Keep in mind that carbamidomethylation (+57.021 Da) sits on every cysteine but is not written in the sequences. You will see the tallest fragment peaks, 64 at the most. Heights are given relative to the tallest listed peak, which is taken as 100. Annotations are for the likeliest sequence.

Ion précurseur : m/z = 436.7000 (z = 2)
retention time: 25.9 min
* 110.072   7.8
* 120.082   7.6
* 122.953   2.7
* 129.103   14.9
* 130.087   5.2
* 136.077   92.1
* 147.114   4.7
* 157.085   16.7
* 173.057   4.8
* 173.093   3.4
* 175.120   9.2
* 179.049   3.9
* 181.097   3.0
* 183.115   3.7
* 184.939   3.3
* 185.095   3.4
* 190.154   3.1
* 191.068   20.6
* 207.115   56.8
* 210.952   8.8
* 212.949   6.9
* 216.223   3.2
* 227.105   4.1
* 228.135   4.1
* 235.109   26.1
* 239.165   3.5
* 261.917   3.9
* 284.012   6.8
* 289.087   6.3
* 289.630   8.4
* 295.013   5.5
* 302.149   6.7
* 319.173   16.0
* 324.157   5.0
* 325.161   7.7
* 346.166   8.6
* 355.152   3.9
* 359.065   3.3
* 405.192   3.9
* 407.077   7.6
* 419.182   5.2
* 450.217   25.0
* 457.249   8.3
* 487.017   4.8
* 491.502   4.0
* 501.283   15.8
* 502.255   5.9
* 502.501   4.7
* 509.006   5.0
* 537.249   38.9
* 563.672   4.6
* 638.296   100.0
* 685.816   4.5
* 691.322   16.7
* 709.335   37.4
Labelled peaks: [(175.120, "y1"), (319.173, "y3"), (450.217, "y4"), (537.249, "y5"), (638.296, "y6"), (709.335, "y7"), (235.109, "b2"), (302.149, "y3-NH3"), (691.322, "y7-H2O"), (346.166, "y7-H2O²⁺"), (207.115, "a2"), (173.093, "int(AT)"), (136.077, "imm(Y)")]
Hits:
#1 YATSMGSR [fairly high]
PTMs: none
Precursor error: -0.4 ppm
Matched intensity: 63%
Taxon: Homo sapiens
Order not fixed by the main ion series: G6-S7

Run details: Sample source (organism): Homo sapiens. Fragmentation method: HCD.